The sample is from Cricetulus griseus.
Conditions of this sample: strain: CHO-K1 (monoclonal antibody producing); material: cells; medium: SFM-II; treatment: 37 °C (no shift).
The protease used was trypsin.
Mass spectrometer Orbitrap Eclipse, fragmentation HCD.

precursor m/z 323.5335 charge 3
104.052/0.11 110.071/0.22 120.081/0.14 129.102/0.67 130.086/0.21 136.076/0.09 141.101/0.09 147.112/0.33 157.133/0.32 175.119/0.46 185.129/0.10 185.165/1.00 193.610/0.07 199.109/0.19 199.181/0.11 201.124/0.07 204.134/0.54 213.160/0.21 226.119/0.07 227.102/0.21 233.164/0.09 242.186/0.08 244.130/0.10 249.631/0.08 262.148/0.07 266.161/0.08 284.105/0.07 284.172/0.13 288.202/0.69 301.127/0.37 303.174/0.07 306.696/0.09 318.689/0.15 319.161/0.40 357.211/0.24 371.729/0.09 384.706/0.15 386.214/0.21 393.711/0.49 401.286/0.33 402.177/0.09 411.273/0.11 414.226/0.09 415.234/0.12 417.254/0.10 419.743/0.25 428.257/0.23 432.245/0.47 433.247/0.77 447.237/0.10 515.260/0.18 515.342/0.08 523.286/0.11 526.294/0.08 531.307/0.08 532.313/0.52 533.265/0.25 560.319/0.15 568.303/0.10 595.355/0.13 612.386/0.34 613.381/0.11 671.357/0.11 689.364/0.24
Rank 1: LKDPNIIR
Confidence: high, 99%
Modified residues: none
Precursor error: -2.9 ppm
Intensity explained: 21%
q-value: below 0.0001
Identified fragments:
175.119 → y1
288.202 → y2
401.286 → y3
612.386 → y5
306.696 → y5 2+
428.257 → y7 2+
242.186 → b2
357.211 → b3
568.303 → b5
595.355 → y5-NH3
419.743 → y7-NH3 2+